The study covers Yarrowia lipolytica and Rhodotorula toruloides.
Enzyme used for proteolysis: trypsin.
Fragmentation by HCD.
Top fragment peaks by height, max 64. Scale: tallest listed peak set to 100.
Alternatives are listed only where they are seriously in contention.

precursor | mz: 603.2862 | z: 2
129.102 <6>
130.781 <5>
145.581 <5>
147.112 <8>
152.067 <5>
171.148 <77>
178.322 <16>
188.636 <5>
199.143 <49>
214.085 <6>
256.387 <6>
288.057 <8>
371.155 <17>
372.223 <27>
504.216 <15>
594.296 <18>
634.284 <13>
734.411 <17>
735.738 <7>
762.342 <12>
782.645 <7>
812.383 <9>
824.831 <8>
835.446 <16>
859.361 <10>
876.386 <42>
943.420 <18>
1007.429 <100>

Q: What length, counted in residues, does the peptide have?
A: 10 residues in total.

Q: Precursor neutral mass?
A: Subtract 1.00728 from the m/z and multiply the result by 2: 1204.558 Da.

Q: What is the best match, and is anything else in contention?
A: VVMNQM[Oxidation]DPQK (confidence 99%)

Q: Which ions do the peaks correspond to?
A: y1-H2O (129.102), y1 (147.112), a2 (171.148), b2 (199.143), y3 (372.223), y8++ (504.216), y5 (634.284), y6 (762.342), y7-CH4SO (812.383), y7-NH3 (859.361), y7 (876.386), y8-CH4SO (943.420), y8 (1007.429)

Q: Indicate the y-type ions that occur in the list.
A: y1, y3, y5, y6, y7 and y8.

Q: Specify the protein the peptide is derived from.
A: BY PROTMAP: gi|472585383|gb|EMS22937.1| ATPase,AAA-type domain containing protein [Rhodosporidium toruloides NP11] gi|647399506|emb|CDR44339.1| RHTO0S09e02828g1_1 [Rhodosporidium toruloides] (FGENESH: predicted gene_11.228, A0A0K3CRT3, Rhodotorula toruloides), residues 30 to 39 (other genes whose proteins hold it: 2).